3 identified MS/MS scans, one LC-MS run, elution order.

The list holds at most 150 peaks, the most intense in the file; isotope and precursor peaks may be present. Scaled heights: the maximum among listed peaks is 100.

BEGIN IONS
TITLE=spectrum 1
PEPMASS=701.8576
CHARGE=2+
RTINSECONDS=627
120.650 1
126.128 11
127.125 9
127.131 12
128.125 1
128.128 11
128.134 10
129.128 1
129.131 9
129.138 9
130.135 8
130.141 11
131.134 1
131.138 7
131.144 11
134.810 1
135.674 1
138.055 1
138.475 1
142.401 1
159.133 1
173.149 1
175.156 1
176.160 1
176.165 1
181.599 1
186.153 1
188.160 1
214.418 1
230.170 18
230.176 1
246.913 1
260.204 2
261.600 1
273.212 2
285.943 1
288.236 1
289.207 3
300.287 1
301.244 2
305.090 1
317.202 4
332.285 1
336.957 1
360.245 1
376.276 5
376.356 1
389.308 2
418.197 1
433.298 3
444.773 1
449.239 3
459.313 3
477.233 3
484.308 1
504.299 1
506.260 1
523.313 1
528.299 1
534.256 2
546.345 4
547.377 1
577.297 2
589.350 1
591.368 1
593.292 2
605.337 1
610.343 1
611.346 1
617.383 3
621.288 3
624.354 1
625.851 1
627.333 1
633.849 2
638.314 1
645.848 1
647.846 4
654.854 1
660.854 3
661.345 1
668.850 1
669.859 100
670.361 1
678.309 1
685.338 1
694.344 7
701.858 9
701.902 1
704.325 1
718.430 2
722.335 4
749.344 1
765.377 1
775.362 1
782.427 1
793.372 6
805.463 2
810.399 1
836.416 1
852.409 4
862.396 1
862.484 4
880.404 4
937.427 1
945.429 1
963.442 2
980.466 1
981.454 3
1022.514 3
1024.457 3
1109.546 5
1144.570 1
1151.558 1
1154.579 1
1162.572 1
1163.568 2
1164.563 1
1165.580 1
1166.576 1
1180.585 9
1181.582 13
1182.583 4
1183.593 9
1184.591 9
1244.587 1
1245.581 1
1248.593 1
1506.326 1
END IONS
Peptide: (tmt)-SC(cam)GSTASM(ox)K(tmt)
Confidence: very likely
Alternative assignments: n/a
Fragment ions: {"126.128": "reporter ion", "127.125": "reporter ion", "127.131": "reporter ion", "128.125": "reporter ion", "128.128": "reporter ion", "128.134": "reporter ion", "129.128": "reporter ion", "129.131": "reporter ion", "129.138": "reporter ion", "130.135": "reporter ion", "130.141": "reporter ion", "131.134": "reporter ion", "131.138": "reporter ion", "131.144": "reporter ion", "230.170": "tag ion", "289.207": "a(1)", "317.202": "b(1)", "376.276": "y(1)", "449.239": "a(2)", "459.313": "y(2)-64", "477.233": "b(2)", "506.260": "a(3)", "523.313": "y(2)", "534.256": "b(3)", "546.345": "y(3)-64", "593.292": "a(4)", "610.343": "y(3)", "611.346": "y(3)+i", "617.383": "y(4)-64", "621.288": "b(4)", "669.859": "prec-64(2+)", "670.361": "prec-64(2+)+i", "694.344": "a(5)", "701.858": "prec(2+)", "704.325": "b(5)-18", "718.430": "y(5)-64", "722.335": "b(5)", "765.377": "a(6)", "775.362": "b(6)-18", "782.427": "y(5)", "793.372": "b(6)", "805.463": "y(6)-64", "852.409": "a(7)", "862.396": "b(7)-18", "862.484": "y(7)-64", "880.404": "b(7)", "963.442": "b(8)-64", "1022.514": "y(8)-64"}

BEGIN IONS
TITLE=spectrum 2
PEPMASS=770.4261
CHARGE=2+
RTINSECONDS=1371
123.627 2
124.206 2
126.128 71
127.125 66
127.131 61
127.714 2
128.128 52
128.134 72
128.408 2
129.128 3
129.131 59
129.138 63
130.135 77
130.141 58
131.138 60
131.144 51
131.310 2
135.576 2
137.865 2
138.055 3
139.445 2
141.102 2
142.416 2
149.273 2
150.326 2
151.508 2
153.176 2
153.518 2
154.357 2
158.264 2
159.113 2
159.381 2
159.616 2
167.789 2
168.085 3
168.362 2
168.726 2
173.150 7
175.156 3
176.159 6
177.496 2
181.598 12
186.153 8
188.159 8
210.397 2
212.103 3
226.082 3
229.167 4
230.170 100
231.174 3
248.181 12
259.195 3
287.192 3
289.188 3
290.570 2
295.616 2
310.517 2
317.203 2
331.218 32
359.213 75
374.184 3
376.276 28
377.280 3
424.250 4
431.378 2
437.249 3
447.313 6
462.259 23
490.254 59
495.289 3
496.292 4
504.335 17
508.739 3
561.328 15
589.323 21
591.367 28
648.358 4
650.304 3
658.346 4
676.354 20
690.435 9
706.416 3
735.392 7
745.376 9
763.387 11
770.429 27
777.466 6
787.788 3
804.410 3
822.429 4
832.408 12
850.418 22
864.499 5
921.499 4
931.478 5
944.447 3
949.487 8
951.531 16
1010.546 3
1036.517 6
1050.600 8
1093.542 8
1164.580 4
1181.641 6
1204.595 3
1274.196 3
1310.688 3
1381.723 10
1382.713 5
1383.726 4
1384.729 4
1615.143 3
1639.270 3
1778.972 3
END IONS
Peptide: (tmt)-EMVSSSVSGAK(tmt)
Confidence: near certain
Alternative assignments: n/a
Fragment ions: {"126.128": "reporter ion", "127.125": "reporter ion", "127.131": "reporter ion", "128.128": "reporter ion", "128.134": "reporter ion", "129.128": "reporter ion", "129.131": "reporter ion", "129.138": "reporter ion", "130.135": "reporter ion", "130.141": "reporter ion", "131.138": "reporter ion", "131.144": "reporter ion", "230.170": "tag ion", "231.174": "tag ion+i", "331.218": "a(1)", "359.213": "b(1)", "376.276": "y(1)", "377.280": "y(1)+i", "447.313": "y(2)", "462.259": "a(2)", "490.254": "b(2)", "504.335": "y(3)", "561.328": "a(3)", "589.323": "b(3)", "591.367": "y(4)", "648.358": "a(4)", "658.346": "b(4)-18", "676.354": "b(4)", "690.435": "y(5)", "735.392": "a(5)", "745.376": "b(5)-18", "763.387": "b(5)", "770.429": "prec(2+)", "777.466": "y(6)", "822.429": "a(6)", "832.408": "b(6)-18", "850.418": "b(6)", "864.499": "y(7)", "921.499": "a(7)", "931.478": "b(7)-18", "949.487": "b(7)", "951.531": "y(8)", "1036.517": "b(8)", "1050.600": "y(9)", "1093.542": "b(9)", "1164.580": "b(10)", "1181.641": "y(10)"}

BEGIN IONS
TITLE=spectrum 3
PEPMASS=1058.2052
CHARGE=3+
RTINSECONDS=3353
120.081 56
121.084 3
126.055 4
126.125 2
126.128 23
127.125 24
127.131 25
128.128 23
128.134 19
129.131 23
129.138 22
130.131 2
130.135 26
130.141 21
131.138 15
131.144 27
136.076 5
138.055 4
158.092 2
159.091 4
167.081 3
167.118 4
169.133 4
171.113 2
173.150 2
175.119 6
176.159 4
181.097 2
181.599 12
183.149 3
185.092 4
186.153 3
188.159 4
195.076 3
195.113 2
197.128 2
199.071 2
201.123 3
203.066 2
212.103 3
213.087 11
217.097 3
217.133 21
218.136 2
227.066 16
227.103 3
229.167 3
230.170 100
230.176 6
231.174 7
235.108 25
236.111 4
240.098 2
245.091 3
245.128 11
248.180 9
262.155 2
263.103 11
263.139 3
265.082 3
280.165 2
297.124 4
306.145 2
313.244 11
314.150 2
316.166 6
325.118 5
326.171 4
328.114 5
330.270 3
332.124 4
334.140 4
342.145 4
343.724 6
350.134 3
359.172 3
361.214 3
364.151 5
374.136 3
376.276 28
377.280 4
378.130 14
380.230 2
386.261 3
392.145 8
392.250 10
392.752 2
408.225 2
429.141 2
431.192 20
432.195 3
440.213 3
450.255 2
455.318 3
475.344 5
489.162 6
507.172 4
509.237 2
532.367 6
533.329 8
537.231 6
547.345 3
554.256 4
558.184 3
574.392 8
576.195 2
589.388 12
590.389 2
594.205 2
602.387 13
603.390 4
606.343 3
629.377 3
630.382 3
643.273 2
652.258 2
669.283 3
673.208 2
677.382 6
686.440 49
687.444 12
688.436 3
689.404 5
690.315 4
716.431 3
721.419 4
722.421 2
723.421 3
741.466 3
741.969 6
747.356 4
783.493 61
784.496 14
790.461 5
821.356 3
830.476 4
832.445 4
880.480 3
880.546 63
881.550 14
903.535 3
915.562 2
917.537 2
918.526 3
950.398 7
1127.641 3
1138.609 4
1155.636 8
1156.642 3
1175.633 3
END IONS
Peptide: (ac)-SDFDSNPFADPDLNNPFK(tmt)PPPGGVK(tmt)
Confidence: very likely
Alternative assignments: n/a
Fragment ions: {"120.081": "immonium F", "121.084": "immonium F+i", "126.125": "reporter ion", "126.128": "reporter ion", "127.125": "reporter ion", "127.131": "reporter ion", "128.128": "reporter ion", "128.134": "reporter ion", "129.131": "reporter ion", "129.138": "reporter ion", "130.131": "reporter ion", "130.135": "reporter ion", "130.141": "reporter ion", "131.138": "reporter ion", "131.144": "reporter ion", "212.103": "int(PGG)", "227.066": "b(2)-18", "230.170": "tag ion", "231.174": "tag ion+i", "316.166": "int(PFA)", "326.171": "int(PDL)", "328.114": "int(DPD)", "332.124": "int(FDS-18)", "334.140": "int(FAD)", "343.724": "y(5)(2+)", "350.134": "int(FDS)", "359.172": "int(NPF)", "364.151": "a(3)", "374.136": "b(3)-18", "376.276": "y(1)", "377.280": "y(1)+i", "378.130": "int(DFD)", "392.145": "b(3)", "392.250": "y(6)(2+)", "392.752": "y(6)(2+)+i", "408.225": "int(PPGGV)", "431.192": "int(PFAD)", "432.195": "int(PFAD)+i", "440.213": "int(PDLN)", "475.344": "y(2)", "489.162": "b(4)-18", "507.172": "b(4)", "532.367": "y(3)", "554.256": "int(PDLNN)", "576.195": "b(5)-18", "589.388": "y(4)", "590.389": "y(4)+i", "594.205": "b(5)", "602.387": "int(PFK(tmt))", "603.390": "int(PFK(tmt))+i", "643.273": "int(PFADPD)", "686.440": "y(5)", "687.444": "y(5)+i", "716.431": "int(NPFK(tmt))", "741.466": "y(10)(2+)", "783.493": "y(6)", "784.496": "y(6)+i", "880.546": "y(7)", "881.550": "y(7)+i", "903.535": "y(13)-17(2+)"}

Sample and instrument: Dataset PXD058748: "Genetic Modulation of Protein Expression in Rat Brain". The sample derives from Rattus norvegicus. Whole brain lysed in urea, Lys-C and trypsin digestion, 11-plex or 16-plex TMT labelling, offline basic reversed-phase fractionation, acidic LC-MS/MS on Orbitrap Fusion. For digestion, trypsin was used. MS/MS on Orbitrap Fusion, fragmentation by HCD.